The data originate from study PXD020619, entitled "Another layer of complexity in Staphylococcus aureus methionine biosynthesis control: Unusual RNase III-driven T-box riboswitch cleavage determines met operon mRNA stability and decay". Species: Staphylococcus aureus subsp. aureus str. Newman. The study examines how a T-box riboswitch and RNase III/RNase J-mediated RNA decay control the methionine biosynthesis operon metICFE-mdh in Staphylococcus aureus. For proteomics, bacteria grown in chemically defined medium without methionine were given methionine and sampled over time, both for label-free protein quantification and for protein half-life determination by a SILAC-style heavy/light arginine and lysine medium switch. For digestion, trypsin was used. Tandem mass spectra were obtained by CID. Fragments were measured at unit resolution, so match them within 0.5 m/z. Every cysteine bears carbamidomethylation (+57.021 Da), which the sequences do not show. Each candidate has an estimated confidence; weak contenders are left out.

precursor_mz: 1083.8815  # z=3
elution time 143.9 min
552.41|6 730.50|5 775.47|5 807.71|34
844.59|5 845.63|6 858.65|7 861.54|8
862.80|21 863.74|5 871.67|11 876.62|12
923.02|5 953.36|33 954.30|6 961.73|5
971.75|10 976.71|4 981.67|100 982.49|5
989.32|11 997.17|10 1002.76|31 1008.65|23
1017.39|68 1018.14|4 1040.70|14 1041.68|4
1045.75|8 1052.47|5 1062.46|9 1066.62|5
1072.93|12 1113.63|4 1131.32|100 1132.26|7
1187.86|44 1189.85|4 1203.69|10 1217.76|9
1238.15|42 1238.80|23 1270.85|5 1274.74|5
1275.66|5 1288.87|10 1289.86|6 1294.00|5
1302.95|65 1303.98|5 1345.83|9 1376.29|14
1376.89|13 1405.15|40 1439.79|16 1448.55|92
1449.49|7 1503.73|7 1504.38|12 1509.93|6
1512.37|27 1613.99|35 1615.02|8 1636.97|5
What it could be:
- LIQSGFETLVEAGYQPELAYFEVLHEMK[Label:13C(6)15N(2)]	99%
Calculated monoisotopic mass: 3248.6195 Da
Precursor error: +1.0 ppm
Matched intensity: 74%
Backbone bonds with an ion: 17 of 27
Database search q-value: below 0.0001
Protein match: Ketol-acid reductoisomerase (NADP(+)) (ilvC, A6QIQ2)
Protein's organism: Staphylococcus aureus
Residues whose order the peaks leave open: V10-E11, P16-L18, F21-L24, H25-K28
Fragment ions: 552.41 (y4); 1040.70 (y8); 1203.69 (y9); 1274.74 (y10); 1613.99 (y13); 807.71 (y13^2+); 871.67 (y14^2+); 953.36 (y15^2+); 981.67 (y16^2+); 1017.39 (y17^2+); 1131.32 (y19^2+); 1187.86 (y20^2+); 1238.15 (y21^2+); 1302.95 (y22^2+); 1376.29 (y23^2+); 1405.15 (y24^2+); 1448.55 (y25^2+); 1512.37 (y26^2+); 775.47 (b7); 876.62 (b8); 1217.76 (b11); 1288.87 (b12); 1345.83 (b13); 1636.97 (b15); 1072.93 (y18-H2O^2+); 971.75 (b9-H2O); 1270.85 (b12-H2O); 961.73 (a9); 1189.85 (a11); 1041.68 (y8 M+1); 1289.86 (b12 M+1); 1615.02 (y13 M+1)